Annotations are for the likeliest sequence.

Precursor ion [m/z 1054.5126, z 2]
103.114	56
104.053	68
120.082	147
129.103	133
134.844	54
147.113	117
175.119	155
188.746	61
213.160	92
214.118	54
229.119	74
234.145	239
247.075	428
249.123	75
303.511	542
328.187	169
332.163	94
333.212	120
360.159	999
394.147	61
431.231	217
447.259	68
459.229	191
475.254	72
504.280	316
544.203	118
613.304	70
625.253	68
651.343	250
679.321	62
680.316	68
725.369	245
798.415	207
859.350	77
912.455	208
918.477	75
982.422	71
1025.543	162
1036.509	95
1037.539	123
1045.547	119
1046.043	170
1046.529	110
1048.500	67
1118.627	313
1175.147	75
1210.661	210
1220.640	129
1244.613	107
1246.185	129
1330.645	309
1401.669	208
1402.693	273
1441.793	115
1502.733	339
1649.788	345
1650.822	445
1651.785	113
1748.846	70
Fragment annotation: 147.113: y1 +K, 234.145: y2 +S, 333.212: y3 +V, 447.259: y4 +N, 504.280: y5 +G, 651.343: y6 +F, 798.415: y7 +F, 912.455: y8 +N, 1025.543: y9 +L, 1330.645: y11 +SW(diox), 1401.669: y12 +A, 1502.733: y13 +T, 1649.788: y14 +F, 1748.846: y15 +V, 247.075: b2 +MD, 360.159: b3 +L, 459.229: b4 +V, 129.103: y1-H2O, 613.304: y10-H2O(2+), 332.163: a3, 431.231: a4, 213.160: internal LV, 214.118: internal NV, 229.119: internal DL, 249.123: internal FT, 328.187: internal DLV, 475.254: internal DLVF, 104.053: Imm-M, 120.082: Imm-F
Sequence: MDLVFTASW(diox)LNFFGNVSK 0.90
Modifications: dioxidation on W9
Monoisotopic mass: 2107.0085 Da
Error: +1.0 ppm
Matched intensity: 58%
Backbone bonds with an ion: 15 of 17
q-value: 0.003
Source protein: ABC transporter substrate-binding protein (KB449_19570, A0ABT6TMN1)
Location: 126-143
Stretches of unproven order: M1-D2, S8-W9

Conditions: Taxon: Cohnella sp. Conditions of this sample: strain: 56 VKM B-36720; genome: JAZDQE000000000; material: culture supernatant (secretome); extract: in-gel tryptic digest. Protease: trypsin. Peptides were fragmented with HCD and the spectra were recorded on Q Exactive HF.